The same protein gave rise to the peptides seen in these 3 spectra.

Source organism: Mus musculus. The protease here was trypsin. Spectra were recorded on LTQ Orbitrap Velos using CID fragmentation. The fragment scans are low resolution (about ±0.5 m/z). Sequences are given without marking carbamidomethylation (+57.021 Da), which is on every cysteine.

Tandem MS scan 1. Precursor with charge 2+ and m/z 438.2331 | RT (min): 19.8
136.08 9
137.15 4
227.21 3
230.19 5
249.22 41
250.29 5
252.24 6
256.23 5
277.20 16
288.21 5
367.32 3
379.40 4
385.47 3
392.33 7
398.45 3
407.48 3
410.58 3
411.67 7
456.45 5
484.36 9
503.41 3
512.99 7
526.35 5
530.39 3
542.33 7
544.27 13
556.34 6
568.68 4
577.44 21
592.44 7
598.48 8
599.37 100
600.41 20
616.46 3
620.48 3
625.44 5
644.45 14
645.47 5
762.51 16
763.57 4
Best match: LYDVETK[+8.0142] (prob. 0.99)
Peak assignments: 136.08 -> imm(Y) | 249.22 -> a2 | 256.23 -> y2 | 277.20 -> b2 | 367.32 -> y3-H2O | 392.33 -> b3 | 484.36 -> y4 | 599.37 -> y5 | 600.41 -> y5 isotope | 620.48 -> b5 | 762.51 -> y6 | 763.57 -> y6 isotope

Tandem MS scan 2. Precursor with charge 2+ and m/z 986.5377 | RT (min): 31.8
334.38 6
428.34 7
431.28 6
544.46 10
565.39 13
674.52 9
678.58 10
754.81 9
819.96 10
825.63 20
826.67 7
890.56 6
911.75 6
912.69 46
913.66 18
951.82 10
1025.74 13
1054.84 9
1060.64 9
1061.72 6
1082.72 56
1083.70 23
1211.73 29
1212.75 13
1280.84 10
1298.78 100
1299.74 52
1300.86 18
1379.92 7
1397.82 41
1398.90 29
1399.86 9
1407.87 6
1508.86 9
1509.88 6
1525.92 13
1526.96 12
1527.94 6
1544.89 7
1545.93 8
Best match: YGLLQVSEGLSFLHSSVK[+8.0142] (prob. 0.99)
Peak assignments: 334.38 -> b3 | 428.34 -> y4 | 565.39 -> y5 | 674.52 -> b6 | 678.58 -> y6 | 819.96 -> y15++ | 825.63 -> y7 | 826.67 -> y7 isotope | 890.56 -> b8 | 912.69 -> y8 | 913.66 -> y8 isotope | 1025.74 -> y9 | 1060.64 -> b10 | 1061.72 -> b10 isotope | 1082.72 -> y10 | 1083.70 -> y10 isotope | 1211.73 -> y11 | 1212.75 -> y11 isotope | 1280.84 -> y12-H2O | 1298.78 -> y12 | 1299.74 -> y12 isotope | 1397.82 -> y13 | 1398.90 -> y13 isotope | 1407.87 -> b13 | 1508.86 -> y14-NH3 | 1509.88 -> y14-NH3 isotope | 1525.92 -> y14 | 1526.96 -> y14 isotope | 1544.89 -> b14 | 1545.93 -> b14 isotope

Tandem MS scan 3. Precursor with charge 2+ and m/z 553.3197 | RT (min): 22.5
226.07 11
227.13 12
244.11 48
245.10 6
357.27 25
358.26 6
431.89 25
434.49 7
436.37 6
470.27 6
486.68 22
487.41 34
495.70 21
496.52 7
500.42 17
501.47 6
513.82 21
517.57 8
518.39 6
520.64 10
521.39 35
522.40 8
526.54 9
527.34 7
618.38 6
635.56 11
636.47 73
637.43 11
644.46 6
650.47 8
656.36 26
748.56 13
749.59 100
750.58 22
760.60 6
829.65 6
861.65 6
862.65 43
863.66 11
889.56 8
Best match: DQIIDSLK[+8.0142]R[+10.0083] (prob. 0.99)
Peak assignments: 226.07 -> b2-H2O | 227.13 -> b2-NH3 | 244.11 -> b2 | 357.27 -> b3 | 358.26 -> b3 isotope | 431.89 -> y7++ | 434.49 -> y3 | 470.27 -> b4 | 521.39 -> y4 | 522.40 -> y4 isotope | 618.38 -> y5-H2O | 636.47 -> y5 | 637.43 -> y5 isotope | 644.46 -> a6 | 749.59 -> y6 | 750.58 -> y6 isotope | 862.65 -> y7 | 863.66 -> y7 isotope

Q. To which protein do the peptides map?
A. SCY1-like protein 2 (Scyl2, Q8CFE4).

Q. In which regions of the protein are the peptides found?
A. DQIIDSLKR (80-88), LYDVETK (149-155), YGLLQVSEGLSFLHSSVK (156-173).

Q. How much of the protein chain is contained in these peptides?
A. The protein has 930 residues and they cover 34 of them (4%).